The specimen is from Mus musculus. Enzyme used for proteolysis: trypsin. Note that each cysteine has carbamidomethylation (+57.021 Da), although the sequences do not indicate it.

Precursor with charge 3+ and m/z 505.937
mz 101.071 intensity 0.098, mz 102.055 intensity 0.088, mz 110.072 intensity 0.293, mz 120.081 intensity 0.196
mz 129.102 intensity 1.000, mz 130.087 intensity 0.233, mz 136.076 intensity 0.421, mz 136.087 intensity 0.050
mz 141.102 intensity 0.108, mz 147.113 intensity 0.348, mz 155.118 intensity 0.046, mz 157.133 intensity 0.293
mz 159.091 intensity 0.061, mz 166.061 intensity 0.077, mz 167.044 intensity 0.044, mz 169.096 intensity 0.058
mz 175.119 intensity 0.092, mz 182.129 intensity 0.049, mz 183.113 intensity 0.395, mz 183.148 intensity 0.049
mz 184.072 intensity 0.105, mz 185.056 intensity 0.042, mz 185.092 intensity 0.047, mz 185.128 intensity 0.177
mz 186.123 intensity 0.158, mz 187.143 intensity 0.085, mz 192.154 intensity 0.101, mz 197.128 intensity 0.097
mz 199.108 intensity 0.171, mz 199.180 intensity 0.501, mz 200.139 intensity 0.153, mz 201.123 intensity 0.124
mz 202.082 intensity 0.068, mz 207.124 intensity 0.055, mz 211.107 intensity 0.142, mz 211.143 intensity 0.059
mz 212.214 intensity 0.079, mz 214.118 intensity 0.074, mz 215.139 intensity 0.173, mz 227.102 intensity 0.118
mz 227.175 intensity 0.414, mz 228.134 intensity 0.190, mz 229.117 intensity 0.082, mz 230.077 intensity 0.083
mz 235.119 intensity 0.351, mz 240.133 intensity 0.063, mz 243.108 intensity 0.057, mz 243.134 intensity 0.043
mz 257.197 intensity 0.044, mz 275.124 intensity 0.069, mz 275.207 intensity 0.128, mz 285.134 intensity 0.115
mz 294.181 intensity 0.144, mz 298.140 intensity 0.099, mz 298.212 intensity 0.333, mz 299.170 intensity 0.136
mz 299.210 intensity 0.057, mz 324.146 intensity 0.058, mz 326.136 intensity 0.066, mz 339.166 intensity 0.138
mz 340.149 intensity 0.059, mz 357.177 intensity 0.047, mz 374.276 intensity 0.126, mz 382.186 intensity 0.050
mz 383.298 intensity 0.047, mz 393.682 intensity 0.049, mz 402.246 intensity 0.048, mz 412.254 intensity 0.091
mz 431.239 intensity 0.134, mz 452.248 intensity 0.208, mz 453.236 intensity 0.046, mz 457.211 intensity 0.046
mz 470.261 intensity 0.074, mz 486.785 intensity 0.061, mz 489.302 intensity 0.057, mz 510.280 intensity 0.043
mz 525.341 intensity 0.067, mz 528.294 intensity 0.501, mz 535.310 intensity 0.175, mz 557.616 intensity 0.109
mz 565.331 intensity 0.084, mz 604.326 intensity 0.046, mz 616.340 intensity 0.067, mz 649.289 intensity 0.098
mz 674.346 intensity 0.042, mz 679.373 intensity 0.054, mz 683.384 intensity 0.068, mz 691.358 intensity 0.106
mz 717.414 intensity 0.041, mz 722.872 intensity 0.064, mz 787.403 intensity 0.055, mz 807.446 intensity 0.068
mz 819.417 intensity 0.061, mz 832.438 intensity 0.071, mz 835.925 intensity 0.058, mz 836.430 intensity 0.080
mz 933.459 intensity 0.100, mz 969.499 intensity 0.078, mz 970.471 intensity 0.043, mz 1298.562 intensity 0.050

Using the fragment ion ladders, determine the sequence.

The precursor's neutral mass is 1514.789 Da, given m/z 505.937 and charge 3+.

y ions, from the C-terminus, starting at water plus a proton (19.018):
y1 147.113: +128.095 = K
y2 294.181: +147.068 = F
y3 431.239: +137.058 = H
y4 528.294: +97.055 = P
y5 691.358: +163.064 = Y
y6 819.417: +128.059 = Q
y7 933.459: +114.042 = N
Gap between the last y ion and the whole peptide (MH+): 582.34 = an open gap

Stepping through the b ions from the N-terminus, beginning from a proton (1.007):
b2 228.134: +227.127 = tentatively A + R, or L/I + N, or Q + V, order unknown
b3 357.177: +129.043 = E
b4 470.261: +113.084 = L/I

Given the precursor mass, the b ion at 470.261 and the y ion at 933.459 break bonds that are 113.08 apart: L/I

The steps fix {227.127}ELLNQYPHFK, where a mass stands for residues that they leave open. L = Leu or Ile.

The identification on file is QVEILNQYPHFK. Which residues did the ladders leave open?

The gap of 227.127 is QV, calculated 227.127.
The peptide's calculated mass is 1514.788 Da.

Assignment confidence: very high, 99%
Identified fragments:
ion	m/z
a_1+	101.071
immonium E	102.055
immonium H	110.072
immonium F	120.081
y_1-H2O+	129.102
y_1-NH3+	130.087
immonium Y	136.076
y_1+	147.113
a_2+	200.139
b_2-NH3+	211.107
b_2+	228.134
y_2+	294.181
b_3-H2O+	339.166
b_3-NH3+	340.149
b_3+	357.177
int. PHF	382.186
y_3+	431.239
b_4-H2O+	452.248
b_4-NH3+	453.236
b_4+	470.261
y_4-H2O+	510.280
y_4+	528.294
b_5-H2O+	565.331
b_6-H2O+	679.373
y_5+	691.358
y_6+	819.417
y_7+	933.459
Probable co-eluting peptide: IIAINVNDPEAEKFHDIDDVKK, charge 5, m/z 505.47; its peaks: b_2+ 227.175, y_2+ 275.207, b_3+ 298.212, y_3+ 374.276, y_4+ 489.302, b_5+ 525.341, y_5+ 604.326, y_6+ 717.414, y_7+ 832.438, y_8+ 969.499